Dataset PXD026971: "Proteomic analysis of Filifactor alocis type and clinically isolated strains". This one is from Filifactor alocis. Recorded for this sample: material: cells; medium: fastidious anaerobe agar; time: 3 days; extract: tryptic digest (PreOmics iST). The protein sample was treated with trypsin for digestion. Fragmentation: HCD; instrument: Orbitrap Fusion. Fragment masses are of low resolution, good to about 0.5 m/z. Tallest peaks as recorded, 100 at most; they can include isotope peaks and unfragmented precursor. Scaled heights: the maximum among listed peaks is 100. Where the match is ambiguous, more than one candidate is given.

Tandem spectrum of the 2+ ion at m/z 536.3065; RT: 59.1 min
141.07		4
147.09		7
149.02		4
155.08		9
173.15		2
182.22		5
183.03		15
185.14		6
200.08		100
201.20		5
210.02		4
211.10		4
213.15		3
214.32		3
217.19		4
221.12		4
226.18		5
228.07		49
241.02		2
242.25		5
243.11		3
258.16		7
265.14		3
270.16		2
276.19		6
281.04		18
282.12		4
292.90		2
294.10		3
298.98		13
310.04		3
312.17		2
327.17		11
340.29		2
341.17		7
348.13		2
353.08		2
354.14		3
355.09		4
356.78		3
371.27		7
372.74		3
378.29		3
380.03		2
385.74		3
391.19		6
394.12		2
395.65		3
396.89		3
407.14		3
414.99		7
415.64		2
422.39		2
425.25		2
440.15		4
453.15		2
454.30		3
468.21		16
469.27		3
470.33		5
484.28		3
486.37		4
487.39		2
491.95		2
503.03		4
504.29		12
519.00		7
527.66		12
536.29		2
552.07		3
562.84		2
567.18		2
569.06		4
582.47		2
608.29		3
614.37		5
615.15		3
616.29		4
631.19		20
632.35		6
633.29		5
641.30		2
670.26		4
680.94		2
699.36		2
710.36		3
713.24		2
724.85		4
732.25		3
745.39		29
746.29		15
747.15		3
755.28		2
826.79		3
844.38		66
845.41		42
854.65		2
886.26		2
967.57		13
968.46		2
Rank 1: NIVLQLDEK, very high
PTMs: none
Chemical formula: C47H82N12O16
Mass error: +1.2 ppm
Share of listed intensity explained: 48%
Backbone bonds with an ion: 6 of 8
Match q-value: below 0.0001
From protein: Chaperone protein ClpB (clpB, D6GPV1)
Species: Filifactor alocis
Neutral mass: 1070.598 Da
Fragment ions: y1 = 147.09; y2 = 276.19; y3 = 391.19; y4 = 504.29; y6 = 745.39; y7 = 844.38; b2 = 228.07; b3 = 327.17; y2-H2O = 258.16; b2-H2O = 210.02; a2 = 200.08; y6 iso1 = 746.29; y7 iso1 = 845.41